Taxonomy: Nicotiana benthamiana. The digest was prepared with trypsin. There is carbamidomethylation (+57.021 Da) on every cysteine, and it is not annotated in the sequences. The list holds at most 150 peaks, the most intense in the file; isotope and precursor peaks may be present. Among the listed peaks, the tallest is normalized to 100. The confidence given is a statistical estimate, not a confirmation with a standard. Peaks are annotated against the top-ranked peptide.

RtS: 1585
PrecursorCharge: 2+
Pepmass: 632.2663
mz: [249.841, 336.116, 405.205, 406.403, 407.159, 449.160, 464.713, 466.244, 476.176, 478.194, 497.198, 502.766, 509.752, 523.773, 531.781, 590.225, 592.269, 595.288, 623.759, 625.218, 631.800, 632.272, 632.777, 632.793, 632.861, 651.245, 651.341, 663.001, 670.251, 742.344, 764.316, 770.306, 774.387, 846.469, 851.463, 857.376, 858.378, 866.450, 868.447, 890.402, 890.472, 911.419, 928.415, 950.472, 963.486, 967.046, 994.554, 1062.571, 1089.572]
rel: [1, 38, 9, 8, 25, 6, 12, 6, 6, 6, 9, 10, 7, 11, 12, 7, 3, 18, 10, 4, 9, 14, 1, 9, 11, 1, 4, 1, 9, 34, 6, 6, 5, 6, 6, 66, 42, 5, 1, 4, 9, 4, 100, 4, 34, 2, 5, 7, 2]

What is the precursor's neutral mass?
1262.518 Da, the result of (m/z minus 1.00728) times 2.

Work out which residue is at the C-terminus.
Arginine (R)

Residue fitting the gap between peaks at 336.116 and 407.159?
The two peaks differ by 71.043; this matches alanine (A), residue mass 71.037.

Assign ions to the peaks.
466.244: y4, 595.288: y5 +E, 742.344: y6 +F, 857.376: y7 +D, 928.415: y8 +A, 464.713: y8^2, 336.116: b3 +DGY, 407.159: b4 +A, 651.245: b6-18, 623.759: precursor-17^2, 632.272: precursor^2, 632.777: precursor^2 13C, 858.378: y7 13C

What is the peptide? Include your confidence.
DGYADFESFGR - firm

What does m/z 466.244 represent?
m/z 466.244, ion y4, the last 4 residues (SFGR), charge 1+.